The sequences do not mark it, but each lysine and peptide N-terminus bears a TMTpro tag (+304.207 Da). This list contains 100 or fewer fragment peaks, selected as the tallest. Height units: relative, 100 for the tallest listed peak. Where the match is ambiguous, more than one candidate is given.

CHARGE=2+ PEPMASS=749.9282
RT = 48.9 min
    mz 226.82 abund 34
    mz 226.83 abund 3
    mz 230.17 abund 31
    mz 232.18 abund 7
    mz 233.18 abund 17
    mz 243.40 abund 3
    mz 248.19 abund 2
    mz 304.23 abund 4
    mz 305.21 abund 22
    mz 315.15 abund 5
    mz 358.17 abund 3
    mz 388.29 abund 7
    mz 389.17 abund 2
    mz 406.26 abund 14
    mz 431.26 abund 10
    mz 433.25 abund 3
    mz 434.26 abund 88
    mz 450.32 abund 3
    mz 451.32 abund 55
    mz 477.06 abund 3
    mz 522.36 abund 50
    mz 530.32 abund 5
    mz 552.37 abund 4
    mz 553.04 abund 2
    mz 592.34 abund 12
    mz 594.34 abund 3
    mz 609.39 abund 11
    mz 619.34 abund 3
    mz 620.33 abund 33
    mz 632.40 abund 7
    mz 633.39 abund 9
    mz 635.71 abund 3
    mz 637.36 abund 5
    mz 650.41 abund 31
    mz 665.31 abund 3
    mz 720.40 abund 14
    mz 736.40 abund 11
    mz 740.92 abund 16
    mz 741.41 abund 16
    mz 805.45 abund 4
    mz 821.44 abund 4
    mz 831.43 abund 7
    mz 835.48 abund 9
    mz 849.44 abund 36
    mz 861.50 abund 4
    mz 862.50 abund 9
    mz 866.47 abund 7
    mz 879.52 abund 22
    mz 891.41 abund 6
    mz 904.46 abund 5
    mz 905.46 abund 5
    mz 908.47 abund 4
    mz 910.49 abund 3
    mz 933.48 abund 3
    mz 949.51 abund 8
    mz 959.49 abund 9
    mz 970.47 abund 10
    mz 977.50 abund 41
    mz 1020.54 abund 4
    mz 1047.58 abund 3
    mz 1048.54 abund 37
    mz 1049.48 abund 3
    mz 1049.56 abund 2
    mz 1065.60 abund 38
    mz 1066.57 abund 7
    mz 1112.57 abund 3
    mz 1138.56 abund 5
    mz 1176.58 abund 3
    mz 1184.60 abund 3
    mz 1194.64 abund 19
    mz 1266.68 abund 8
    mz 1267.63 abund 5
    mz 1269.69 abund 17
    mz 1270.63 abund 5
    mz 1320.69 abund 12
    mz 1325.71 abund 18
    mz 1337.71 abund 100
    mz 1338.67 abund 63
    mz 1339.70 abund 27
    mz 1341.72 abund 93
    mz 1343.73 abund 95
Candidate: EWQTQAK (confidence 98%)
Formula: C55[13C]14H109N13[15N]4O19
Calculated mass: 1497.8437 Da
Cleavages seen: 5 of 6
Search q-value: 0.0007
From protein: Uncharacterized protein (Bd2587, Q6MK27)
Residues: 226-232
Taxon: Bdellovibrio bacteriovorus
Measured neutral mass: 1497.842 Da
Annotation: whole tag (305.21); int. WQ (315.15); int. QTQ (358.17); a1 (406.26); y5-18^2 (431.26); b1 (434.26); y1 (451.32); y2 (522.36); a2 (592.34); b2 (620.33); y3-18 (632.40); y3-17 (633.39); y3 (650.41); a3 (720.40); p-18^2 (740.92); p-17^2 (741.41); a4 (821.44); b4-18 (831.43); b4 (849.44); y5-18 (861.50); y5-17 (862.50); y5 (879.52); a5 (949.51); b5-18 (959.49); b5 (977.50); a6 (1020.54); y6-18 (1047.58); b6 (1048.54); y6 (1065.60)

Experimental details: Sample: Bdellovibrio bacteriovorus HD100. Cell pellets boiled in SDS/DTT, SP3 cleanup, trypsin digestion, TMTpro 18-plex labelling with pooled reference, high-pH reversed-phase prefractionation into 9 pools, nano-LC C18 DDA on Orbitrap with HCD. Recorded for this sample: strain: HD100 and K-12 MG1655; material: cell pellet; genotype: wild type; medium: Ca/HEPES buffer. Enzyme used for proteolysis: trypsin. Acquisition was done on Orbitrap Fusion Lumos.